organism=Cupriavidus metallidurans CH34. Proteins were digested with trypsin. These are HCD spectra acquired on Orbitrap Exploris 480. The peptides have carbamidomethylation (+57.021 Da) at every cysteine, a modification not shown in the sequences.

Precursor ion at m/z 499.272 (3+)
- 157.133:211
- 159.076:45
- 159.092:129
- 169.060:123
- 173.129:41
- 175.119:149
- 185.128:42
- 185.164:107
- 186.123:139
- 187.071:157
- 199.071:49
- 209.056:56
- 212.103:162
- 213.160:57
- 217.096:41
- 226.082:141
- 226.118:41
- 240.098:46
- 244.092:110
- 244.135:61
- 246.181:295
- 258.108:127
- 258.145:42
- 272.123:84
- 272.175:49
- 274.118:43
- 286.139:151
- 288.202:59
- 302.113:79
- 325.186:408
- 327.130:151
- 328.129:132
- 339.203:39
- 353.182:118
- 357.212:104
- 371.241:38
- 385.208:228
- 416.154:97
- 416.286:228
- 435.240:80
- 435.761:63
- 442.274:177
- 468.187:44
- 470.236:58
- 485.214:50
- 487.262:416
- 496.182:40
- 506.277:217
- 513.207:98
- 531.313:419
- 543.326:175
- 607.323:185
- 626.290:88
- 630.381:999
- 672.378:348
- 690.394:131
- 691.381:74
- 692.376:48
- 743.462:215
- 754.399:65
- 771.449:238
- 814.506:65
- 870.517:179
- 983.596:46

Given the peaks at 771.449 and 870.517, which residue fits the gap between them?
The spacing of 99.068 matches valine (V), whose residue mass is 99.068.

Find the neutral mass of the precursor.
Using (m/z − 1.00728) × 3, the mass is 1494.794 Da.

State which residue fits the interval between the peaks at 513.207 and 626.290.
Spacing 113.083 -> leucine or isoleucine (L/I), residue mass 113.084.

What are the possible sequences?
PNDWIVVGKPQSR - 99%

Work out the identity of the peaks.
487.262: y(4)
672.378: y(6)
771.449: y(7)
870.517: y(8)
212.103: b(2)
327.130: b(3)
175.119: y(1)
159.092: imm(W)
513.207: b(4)
416.154: int(NDW)
626.290: b(5)
435.761: y(8)^2
244.135: y(4)^2
470.236: y(4)-NH3
485.214: a(4)
983.596: y(9)
496.182: b(4)-NH3